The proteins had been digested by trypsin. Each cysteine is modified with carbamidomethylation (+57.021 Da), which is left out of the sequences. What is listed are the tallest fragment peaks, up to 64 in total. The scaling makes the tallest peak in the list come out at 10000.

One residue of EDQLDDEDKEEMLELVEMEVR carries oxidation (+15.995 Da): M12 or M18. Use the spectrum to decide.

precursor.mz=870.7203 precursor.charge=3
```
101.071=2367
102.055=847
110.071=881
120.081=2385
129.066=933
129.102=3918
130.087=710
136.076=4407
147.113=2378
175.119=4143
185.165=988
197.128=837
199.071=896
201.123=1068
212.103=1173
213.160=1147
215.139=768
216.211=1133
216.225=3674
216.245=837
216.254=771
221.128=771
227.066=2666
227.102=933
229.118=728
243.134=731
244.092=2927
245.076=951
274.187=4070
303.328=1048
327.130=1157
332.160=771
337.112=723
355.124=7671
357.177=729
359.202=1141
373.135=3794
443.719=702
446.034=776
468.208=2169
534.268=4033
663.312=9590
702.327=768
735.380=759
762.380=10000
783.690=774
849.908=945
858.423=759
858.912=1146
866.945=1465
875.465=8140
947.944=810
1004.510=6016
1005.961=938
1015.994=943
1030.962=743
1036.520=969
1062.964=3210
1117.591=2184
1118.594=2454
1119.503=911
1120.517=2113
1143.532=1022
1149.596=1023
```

It is M12, and not M18, that fits y5 at 663.312, y6 at 762.380 and y7 at 875.465. The peptide is EDQLDDEDKEEM(+15.99)LELVEMEVR, with the modification on M12.

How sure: 99%
Peak identities: 175.12 [y1], 274.19 [y2], 534.27 [y4], 663.31 [y5], 332.16 [y5(2+)], 762.38 [y6], 875.47 [y7], 1004.51 [y8], 1117.59 [y9], 947.94 [y15(2+)], 1062.96 [y17(2+)], 1119.50 [y18(2+)], 245.08 [b2], 373.14 [b3], 1030.96 [y17-64(2+)], 227.07 [b2-18], 355.12 [b3-18], 468.21 [b4-18], 102.06 [a1], 185.17 [LV-28 internal], 201.12 [LD-28 internal], 213.16 [LV internal], 215.14 [LE-28 internal], 229.12 [LD internal], 243.13 [LE internal], 244.09 [DQ internal], 357.18 [DQL internal], 101.07 [Imm-Q], 1118.59 [y9 13C]